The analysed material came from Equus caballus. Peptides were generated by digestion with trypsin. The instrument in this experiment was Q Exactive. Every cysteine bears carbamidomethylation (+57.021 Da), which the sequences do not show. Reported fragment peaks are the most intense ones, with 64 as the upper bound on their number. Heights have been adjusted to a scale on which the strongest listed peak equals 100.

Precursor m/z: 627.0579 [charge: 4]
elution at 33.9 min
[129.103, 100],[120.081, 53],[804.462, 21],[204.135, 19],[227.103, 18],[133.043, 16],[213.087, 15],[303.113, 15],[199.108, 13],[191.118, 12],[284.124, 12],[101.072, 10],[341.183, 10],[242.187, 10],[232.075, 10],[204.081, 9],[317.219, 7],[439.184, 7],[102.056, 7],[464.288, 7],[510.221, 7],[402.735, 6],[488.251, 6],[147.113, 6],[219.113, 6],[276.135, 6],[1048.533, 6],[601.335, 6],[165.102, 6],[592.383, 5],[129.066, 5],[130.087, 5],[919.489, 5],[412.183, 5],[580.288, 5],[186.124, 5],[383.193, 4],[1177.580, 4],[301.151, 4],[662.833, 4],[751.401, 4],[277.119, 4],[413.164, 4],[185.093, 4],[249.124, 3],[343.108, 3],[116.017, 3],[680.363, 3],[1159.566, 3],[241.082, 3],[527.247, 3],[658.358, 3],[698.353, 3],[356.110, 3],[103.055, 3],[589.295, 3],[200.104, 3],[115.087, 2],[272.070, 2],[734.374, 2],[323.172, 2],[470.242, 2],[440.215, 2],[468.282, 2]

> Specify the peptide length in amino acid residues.
A total of 22 residues.

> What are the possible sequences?
LKPEPDAQCAAFQ[Deamidated]EDPDKFLGK (prob. 99%)

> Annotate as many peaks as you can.
y1 at 147.113 | y2 at 204.135 | y3 at 317.219 | y4 at 464.288 | y5 at 592.383 | y7 at 804.462 | y7(2+) at 402.735 | y8 at 919.489 | y9 at 1048.533 | y10 at 1177.580 | y10(2+) at 589.295 | b2 at 242.187 | b4 at 468.282 | b6 at 680.363 | b7 at 751.401 | y1-H2O at 129.103 | y1-NH3 at 130.087 | y2-H2O at 186.124 | y10-H2O at 1159.566 | y10-H2O(2+) at 580.288 | b7-NH3 at 734.374 | PDA internal at 284.124 | CAA internal at 303.113 | PDK internal at 341.183 | PDAQ internal at 412.183 | EPDA internal at 413.164 | PEPD internal at 439.184 | PDKF internal at 488.251 | PEPDA internal at 510.221 | PDKFL internal at 601.335 | PDKFLG internal at 658.358 | immonium Q at 101.072 | immonium E at 102.056 | immonium F at 120.081 | immonium C(cam) at 133.043

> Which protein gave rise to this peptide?
Albumin (ALB, P35747), residues 139 to 160 (not unique: other genes encoding it, 1).

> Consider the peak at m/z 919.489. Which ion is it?
m/z 919.489 = y8; the last 8 residues (DPDKFLGK), charge 1+.

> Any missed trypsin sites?
Missed cleavages: 1; C-terminal to K18.

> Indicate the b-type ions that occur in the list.
b2, b4, b6 and b7.